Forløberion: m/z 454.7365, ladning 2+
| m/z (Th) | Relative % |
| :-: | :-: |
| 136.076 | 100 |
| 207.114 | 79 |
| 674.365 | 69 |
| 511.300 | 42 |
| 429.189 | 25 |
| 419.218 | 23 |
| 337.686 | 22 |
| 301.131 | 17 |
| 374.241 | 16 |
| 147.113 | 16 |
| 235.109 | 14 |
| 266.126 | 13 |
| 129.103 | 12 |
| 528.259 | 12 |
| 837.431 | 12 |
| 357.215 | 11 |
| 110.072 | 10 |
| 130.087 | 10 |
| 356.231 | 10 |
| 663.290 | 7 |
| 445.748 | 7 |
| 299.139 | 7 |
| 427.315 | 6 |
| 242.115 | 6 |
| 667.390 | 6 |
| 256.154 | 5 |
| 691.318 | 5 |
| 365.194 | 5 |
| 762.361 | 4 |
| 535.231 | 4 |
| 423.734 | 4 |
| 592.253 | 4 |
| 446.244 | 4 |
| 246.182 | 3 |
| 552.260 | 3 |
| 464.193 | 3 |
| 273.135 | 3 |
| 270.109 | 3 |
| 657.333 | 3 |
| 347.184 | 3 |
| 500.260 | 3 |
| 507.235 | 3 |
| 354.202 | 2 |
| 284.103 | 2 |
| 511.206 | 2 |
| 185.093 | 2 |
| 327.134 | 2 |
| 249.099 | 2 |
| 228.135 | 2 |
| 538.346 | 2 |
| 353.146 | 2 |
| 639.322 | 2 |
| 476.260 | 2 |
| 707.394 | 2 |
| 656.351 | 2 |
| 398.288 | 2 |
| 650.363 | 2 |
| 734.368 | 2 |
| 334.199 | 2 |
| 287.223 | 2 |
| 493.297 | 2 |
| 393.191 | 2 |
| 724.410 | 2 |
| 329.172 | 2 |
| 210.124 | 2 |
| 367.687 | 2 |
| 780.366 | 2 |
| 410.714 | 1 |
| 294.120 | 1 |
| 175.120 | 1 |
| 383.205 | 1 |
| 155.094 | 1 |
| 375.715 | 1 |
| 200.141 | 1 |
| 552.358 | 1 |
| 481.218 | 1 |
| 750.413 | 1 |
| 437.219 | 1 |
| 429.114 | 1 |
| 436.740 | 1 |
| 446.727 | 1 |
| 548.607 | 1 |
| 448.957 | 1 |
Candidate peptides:
#1 AYYHQVK	firm, 99%
Modifications: none
Precursor error: +3.6 ppm
Backbone bonds with an ion: 6 of 6
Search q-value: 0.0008
Observed mass: 907.458 Da
Termini: one end was not made by the enzyme
Labelled peaks: 110.072 (imm(H)), 129.103 (y1-H2O), 130.087 (y1-NH3), 136.076 (imm(Y)), 147.113 (y1), 200.141 (QV-CO internal), 207.114 (a2), 228.135 (QV internal), 235.109 (b2), 246.182 (y2), 256.154 (y4++), 266.126 (HQ internal), 273.135 (YH-CO internal), 299.139 (YY-CO internal), 301.131 (YH internal), 327.134 (YY internal), 329.172 (y5-NH3++), 337.686 (y5++), 356.231 (y3-H2O), 357.215 (y3-NH3), 365.194 (HQV internal), 374.241 (y3), 419.218 (y6++), 429.189 (YHQ internal), 464.193 (YYH internal), 507.235 (a4), 511.300 (y4), 528.259 (YHQV internal), 535.231 (b4), 592.253 (YYHQ internal), 657.333 (y5-NH3), 663.290 (b5), 674.365 (y5), 734.368 (a6), 762.361 (b6), 837.431 (y6)

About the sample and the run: Source organism: Desulfofundulus sp. TPOSR. Conditions of this sample: strain: TPOSR (DSM 110707); genome: GCF_011393055.1; material: cells; treatment: lactate (20 mM) as electron donor; time: mid-exponential phase. Proteins were digested with trypsin. Mass spectrometer Orbitrap Exploris 480, fragmentation HCD.